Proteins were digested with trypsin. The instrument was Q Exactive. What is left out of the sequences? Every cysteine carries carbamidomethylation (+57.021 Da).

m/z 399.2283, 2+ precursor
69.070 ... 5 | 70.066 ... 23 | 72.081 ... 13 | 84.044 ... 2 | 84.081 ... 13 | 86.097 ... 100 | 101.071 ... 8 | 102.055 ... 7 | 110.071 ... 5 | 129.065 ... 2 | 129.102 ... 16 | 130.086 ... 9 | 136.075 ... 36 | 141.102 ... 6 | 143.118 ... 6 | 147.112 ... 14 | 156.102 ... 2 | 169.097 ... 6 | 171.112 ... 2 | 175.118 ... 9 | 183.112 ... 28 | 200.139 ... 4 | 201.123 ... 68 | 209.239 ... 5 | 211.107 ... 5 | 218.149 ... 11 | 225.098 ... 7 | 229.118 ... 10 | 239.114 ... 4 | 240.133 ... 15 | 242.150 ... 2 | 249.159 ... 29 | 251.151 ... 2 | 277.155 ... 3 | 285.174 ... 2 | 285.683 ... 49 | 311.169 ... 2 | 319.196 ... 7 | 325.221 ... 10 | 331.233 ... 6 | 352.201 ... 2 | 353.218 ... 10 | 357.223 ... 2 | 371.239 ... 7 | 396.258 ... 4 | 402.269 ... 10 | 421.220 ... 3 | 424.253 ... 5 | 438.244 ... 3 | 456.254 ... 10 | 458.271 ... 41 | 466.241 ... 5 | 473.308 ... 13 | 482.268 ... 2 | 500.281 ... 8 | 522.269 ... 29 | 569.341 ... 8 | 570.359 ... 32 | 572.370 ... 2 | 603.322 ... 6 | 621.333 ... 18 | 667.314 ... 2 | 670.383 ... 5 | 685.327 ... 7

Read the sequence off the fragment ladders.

Precursor m/z = 399.2283, charge = 2+, neutral mass = 796.442 Da.

y ions read from the C-terminal end; the starting point is water plus a proton (19.018):
y1 147.112: +128.094 = K
y2 218.149: +71.037 = A
y3 319.196: +101.047 = T
y4 456.254: +137.058 = H
y5 569.341: +113.087 = L/I
From the last y ion to the intact peptide (MH+): 228.11 = possibly D + L/I, or E + V, or M + P (order not shown)

The steps fix {228.11}LHTAK, where a mass stands for residues that they leave open. L is written for L/I.

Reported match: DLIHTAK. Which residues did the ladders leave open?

DL accounts for the 228.11 gap (calc. 228.111).
Total: 796.444 Da calculated, 796.442 Da from the precursor.

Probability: 98%
Fragment assignments: 147.112 y(1), 218.149 y(2), 319.196 y(3), 456.254 y(4), 569.341 y(5), 285.174 y(5)²⁺, 229.118 b(2), 240.133 b(4)²⁺, 129.102 y(1)-H2O, 130.086 y(1)-NH3, 200.139 y(2)-H2O, 438.244 y(4)-H2O, 211.107 b(2)-H2O, 201.123 a(2), 84.081 immonium K-NH3, 86.097 immonium L/I, 110.071 immonium H
Likely also present: EVPAAIAK/2 at m/z 399.74, with 331.233 y(3), 402.269 y(4), 473.308 y(5), 570.359 y(6)